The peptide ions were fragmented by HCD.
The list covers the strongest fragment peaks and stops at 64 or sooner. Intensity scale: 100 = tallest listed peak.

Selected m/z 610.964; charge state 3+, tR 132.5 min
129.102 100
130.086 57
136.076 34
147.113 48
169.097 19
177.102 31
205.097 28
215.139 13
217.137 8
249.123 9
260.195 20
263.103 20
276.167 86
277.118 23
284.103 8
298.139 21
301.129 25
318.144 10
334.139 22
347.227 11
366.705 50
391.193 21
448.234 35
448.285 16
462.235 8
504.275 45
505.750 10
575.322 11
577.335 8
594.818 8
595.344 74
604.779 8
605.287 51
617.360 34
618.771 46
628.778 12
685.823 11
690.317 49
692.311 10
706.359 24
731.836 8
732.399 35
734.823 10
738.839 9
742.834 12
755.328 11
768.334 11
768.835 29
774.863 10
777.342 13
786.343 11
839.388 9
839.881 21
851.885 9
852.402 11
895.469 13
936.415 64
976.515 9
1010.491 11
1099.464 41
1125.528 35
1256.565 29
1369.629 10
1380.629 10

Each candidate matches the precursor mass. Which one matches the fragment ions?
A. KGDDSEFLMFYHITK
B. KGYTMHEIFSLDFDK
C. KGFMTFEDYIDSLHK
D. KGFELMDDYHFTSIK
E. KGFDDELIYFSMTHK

D: KGFELMDDYHFTSIK.

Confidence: 99%
Marked peaks:
m/z 129.102: y1-H2O
m/z 130.086: y1-NH3
m/z 136.076: Y immonium
m/z 147.113: y1
m/z 169.097: b2-NH3
m/z 177.102: int(GF-CO)
m/z 205.097: int(GF)
m/z 249.123: int(FT)
m/z 260.195: y2
m/z 277.118: int(FE)
m/z 301.129: int(YH)
m/z 334.139: int(GFE)
m/z 347.227: y3
m/z 366.705: y6++
m/z 448.234: y7++
m/z 448.285: y4
m/z 462.235: b4
m/z 505.750: y8++
m/z 575.322: b5
m/z 577.335: y5-H2O
m/z 595.344: y5
m/z 605.287: prec-NH3+++
m/z 618.771: b10++
m/z 628.778: y10++
m/z 692.311: b11++
m/z 706.359: b6
m/z 732.399: y6
m/z 742.834: b12++
m/z 777.342: b13-H2O++
m/z 786.343: b13++
m/z 851.885: y14++
m/z 895.469: y7
m/z 936.415: b8
m/z 1010.491: y8
m/z 1099.464: b9
m/z 1125.528: y9
m/z 1256.565: y10
m/z 1369.629: y11